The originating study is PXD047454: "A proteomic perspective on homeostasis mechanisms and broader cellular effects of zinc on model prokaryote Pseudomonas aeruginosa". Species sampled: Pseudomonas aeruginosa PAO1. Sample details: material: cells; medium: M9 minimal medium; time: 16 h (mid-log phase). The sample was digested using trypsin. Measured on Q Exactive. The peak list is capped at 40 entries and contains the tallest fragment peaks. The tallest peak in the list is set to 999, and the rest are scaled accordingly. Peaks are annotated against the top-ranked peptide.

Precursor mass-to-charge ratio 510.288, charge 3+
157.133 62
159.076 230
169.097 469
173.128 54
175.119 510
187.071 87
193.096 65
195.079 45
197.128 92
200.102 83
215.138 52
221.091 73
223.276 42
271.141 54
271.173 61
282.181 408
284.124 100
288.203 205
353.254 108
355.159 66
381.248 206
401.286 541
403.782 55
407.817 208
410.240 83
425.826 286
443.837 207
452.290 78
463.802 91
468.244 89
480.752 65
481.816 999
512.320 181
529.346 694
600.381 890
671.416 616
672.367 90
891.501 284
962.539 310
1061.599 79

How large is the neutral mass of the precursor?
The expression (m/z − 1.00728) × 3 evaluates to 1527.842 Da.

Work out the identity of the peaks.
159.08 = a2 | 169.10 = internal PA | 175.12 = y1 | 187.07 = b2 | 193.10 = internal GY-28 | 200.10 = internal AQ | 221.09 = internal GY | 271.14 = internal AAQ | 271.17 = y2-17 | 282.18 = internal PAI | 284.12 = b3 | 288.20 = y2 | 355.16 = b4 | 381.25 = internal PAIV | 401.29 = y3 | 468.24 = b5 | 512.32 = y4-17 | 529.35 = y4 | 600.38 = y5 | 671.42 = y6 | 891.50 = y8 | 962.54 = y9 | 1061.60 = y10

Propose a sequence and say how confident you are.
ADPAIVAGYAAQLLR (prob. 99%)

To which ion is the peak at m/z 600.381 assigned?
The annotation at m/z 600.381 is y5, which stands for the last 5 residues (AQLLR), charge 1+.